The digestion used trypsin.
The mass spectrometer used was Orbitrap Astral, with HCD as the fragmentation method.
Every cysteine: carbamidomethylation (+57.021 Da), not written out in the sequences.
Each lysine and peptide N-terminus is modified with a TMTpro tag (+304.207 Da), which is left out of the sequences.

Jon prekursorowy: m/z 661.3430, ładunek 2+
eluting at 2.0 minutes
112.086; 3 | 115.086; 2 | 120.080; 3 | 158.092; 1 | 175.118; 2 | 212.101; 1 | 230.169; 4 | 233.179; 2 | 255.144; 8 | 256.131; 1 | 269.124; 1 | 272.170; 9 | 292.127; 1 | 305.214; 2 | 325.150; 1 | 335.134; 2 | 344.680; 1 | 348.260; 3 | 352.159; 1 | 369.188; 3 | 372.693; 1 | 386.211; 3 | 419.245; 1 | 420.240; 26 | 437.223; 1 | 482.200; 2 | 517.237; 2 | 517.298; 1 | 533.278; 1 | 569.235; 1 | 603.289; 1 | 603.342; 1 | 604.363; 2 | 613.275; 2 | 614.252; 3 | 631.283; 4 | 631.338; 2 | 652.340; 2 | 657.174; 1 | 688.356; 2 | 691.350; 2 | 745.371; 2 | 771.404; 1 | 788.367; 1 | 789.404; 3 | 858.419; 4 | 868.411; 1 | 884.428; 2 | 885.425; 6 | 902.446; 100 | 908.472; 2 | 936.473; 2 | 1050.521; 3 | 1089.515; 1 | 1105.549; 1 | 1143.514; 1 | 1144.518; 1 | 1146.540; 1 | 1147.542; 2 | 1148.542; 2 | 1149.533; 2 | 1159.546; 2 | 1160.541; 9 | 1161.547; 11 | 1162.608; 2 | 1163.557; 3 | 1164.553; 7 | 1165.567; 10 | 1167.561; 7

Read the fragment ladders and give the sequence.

The precursor's neutral mass is 1320.671 Da, given m/z 661.3430 and charge 2+.

y series from the C-terminal end, starting value H2O + H+ (19.018):
y1 175.118: +156.100 = R
y2 272.170: +97.052 = P
y3 386.211: +114.041 = N
y4 533.278: +147.067 = F
y6 691.350: +158.072 = possibly A + S, or G + T (order not shown)
y8 902.446: +211.096 = possibly N + P (order not shown)
Mass difference, last y ion to MH+: 419.23 = D with the terminal +304.21

The b series goes from the N-terminus, and its starting value is a proton (1.007):
b1 420.240: +419.233 = D with the terminal +304.21
b2 517.298: +97.058 = P
b3 631.338: +114.040 = N
b4 688.356: +57.018 = G
b5 789.404: +101.048 = T
b6 936.473: +147.069 = F
b7 1050.521: +114.048 = N
Difference between MH+ less water and the last b ion: 253.15 = possibly P + R (order not shown)

The peptide matched here is DPNGTFNPR; its mass is calculated as 1320.675 Da.

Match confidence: very high
Interpreted peaks: y1 +R (175.118), y2 +P (272.170), y3 +N (386.211), y4 +F (533.278), y6 +GT (691.350), y8 +PN (902.446), b1 +D (420.240), b2 +P (517.298), b3 +N (631.338), b4 +G (688.356), b5 +T (789.404), b6 +F (936.473), b7 +N (1050.521), y1-NH3 (158.092), y2-NH3 (255.144), y3-NH3 (369.188), y7-NH3 (788.367), y8-H2O (884.428), y8-NH3 (885.425), a3 (603.342), a6 (908.472), precursor-H2O^2+ (652.340), int. PN (212.101), int. PNG (269.124), int. PNGTF (517.237), int. PNGTFN (631.283), Imm-R-NH3 (112.086), Imm-F (120.080), intact tag (305.214)